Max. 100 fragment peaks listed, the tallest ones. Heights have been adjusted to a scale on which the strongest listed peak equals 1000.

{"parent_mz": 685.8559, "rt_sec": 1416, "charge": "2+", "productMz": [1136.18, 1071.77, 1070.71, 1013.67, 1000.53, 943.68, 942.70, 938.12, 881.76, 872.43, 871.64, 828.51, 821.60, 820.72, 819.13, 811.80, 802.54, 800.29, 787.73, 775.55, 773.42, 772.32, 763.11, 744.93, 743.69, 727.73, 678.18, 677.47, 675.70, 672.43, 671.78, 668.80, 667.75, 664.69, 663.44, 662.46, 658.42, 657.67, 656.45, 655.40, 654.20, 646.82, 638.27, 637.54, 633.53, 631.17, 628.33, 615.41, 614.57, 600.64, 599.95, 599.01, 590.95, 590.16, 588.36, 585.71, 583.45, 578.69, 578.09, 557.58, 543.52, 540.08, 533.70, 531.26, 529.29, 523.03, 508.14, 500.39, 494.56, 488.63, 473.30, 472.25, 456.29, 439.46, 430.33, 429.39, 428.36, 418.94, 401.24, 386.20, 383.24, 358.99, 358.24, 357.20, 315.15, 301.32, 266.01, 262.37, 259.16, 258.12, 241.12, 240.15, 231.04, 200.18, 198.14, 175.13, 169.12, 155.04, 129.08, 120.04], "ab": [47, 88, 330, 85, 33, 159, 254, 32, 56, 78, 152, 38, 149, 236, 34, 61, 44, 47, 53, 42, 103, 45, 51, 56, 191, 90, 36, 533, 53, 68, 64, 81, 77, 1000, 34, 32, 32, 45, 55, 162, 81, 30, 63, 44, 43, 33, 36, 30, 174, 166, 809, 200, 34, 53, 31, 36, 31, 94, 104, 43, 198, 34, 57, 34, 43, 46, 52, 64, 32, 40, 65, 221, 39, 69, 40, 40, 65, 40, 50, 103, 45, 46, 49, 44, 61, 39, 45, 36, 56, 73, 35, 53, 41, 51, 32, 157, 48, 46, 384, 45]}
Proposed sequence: (+43.01)-EKGAAQEAAPVTR
Confidence: tentative
Precursor neutral mass: 1369.697 Da
Marked peaks: 175.13 (y1), 301.32 (b2), 358.24 (b3), 429.39 (b4), 500.39 (b5), 543.52 (y5), 599.01 (b12++), 599.95 (y12++), 614.57 (y6), 615.41 (y6 M+1), 743.69 (y7), 828.51 (b8), 871.64 (y8), 942.70 (y9), 943.68 (y9 M+1), 1013.67 (y10), 1070.71 (y11), 1071.77 (y11 M+1)

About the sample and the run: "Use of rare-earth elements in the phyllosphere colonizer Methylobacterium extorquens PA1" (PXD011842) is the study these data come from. Source organism: Methylorubrum extorquens PA1. Experimental condition: strain: PA1; material: bacterial cells. The digesting enzyme was trypsin. Instrument used: Orbitrap Fusion. Fragmentation used: HCD. MS2 resolution: low (0.5 m/z tolerance).